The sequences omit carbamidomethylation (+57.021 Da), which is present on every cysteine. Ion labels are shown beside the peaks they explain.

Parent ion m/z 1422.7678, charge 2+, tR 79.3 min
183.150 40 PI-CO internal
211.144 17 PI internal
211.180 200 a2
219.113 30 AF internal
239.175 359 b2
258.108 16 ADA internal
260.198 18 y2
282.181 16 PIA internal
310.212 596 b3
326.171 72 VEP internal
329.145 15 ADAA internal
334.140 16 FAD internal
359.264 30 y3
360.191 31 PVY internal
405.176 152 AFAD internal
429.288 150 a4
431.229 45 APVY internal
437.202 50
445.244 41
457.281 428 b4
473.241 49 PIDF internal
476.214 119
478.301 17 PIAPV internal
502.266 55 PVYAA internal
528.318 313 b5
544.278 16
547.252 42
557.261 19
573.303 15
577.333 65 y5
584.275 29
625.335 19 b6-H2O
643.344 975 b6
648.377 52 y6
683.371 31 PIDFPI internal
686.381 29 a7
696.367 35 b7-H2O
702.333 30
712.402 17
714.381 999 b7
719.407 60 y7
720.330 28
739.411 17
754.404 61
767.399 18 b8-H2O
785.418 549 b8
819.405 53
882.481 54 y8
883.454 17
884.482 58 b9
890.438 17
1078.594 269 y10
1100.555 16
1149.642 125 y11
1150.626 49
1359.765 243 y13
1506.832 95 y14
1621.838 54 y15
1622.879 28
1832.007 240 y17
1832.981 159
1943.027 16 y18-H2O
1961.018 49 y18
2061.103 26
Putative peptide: [Delta:H(2)C(2)]-IVAFADAAVEPIDFPIAPVYAASMVLK
Confidence: 90%
Lower-ranked matches: none
Modifications: an acetaldehyde adduct on the N-terminus
Calculated monoisotopic mass: 2843.5183 Da
Mass error: +1.0 ppm
Protein's organism: Homo sapiens
Stretches of unproven order: I1-V2, P11-I12, P15-I16, P18-V19, S23-M24, L26-K27

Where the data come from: The sample originates from Homo sapiens. Conditions of this sample: run type: fraction series; material: kidney cortex biopsy, pooled; fraction: gel slice 15. Cleaved with trypsin. Data were collected on Q Exactive HF.